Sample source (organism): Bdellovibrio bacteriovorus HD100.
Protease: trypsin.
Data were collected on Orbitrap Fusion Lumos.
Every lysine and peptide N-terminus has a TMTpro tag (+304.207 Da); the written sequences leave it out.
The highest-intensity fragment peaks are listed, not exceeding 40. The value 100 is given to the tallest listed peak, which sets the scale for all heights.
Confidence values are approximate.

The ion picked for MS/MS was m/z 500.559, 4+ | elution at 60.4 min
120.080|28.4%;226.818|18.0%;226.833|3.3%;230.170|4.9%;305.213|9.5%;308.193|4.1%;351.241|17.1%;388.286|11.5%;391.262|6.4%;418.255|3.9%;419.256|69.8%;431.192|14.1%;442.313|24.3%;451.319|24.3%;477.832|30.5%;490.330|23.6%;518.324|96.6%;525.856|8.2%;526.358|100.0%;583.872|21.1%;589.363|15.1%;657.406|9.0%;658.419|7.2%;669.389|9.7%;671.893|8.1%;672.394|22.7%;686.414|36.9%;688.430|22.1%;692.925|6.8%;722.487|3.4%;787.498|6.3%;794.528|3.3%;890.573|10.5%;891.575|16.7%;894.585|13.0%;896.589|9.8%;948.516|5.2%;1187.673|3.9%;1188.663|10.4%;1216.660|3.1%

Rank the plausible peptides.
1. NVPAFDPAKK | 0.99

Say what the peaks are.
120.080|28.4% immonium F;226.818|18.0% unknown;226.833|3.3% unknown;230.170|4.9% unknown;305.213|9.5% whole tag;308.193|4.1% unknown;351.241|17.1% y4^3;388.286|11.5% unknown;391.262|6.4% a1;418.255|3.9% unknown;419.256|69.8% b1;431.192|14.1% int(PAFD);442.313|24.3% y2^2;451.319|24.3% y1;477.832|30.5% y3^2;490.330|23.6% a2;518.324|96.6% b2;525.856|8.2% unknown;526.358|100.0% y4^2;583.872|21.1% y5^2;589.363|15.1% unknown;657.406|9.0% y6^2;658.419|7.2% a4;669.389|9.7% b4-NH3;671.893|8.1% unknown;672.394|22.7% unknown;686.414|36.9% b4;688.430|22.1% unknown;692.925|6.8% y7^2;722.487|3.4% unknown;787.498|6.3% unknown;794.528|3.3% unknown;890.573|10.5% unknown;891.575|16.7% unknown;894.585|13.0% unknown;896.589|9.8% unknown;948.516|5.2% b6;1187.673|3.9% unknown;1188.663|10.4% unknown;1216.660|3.1% unknown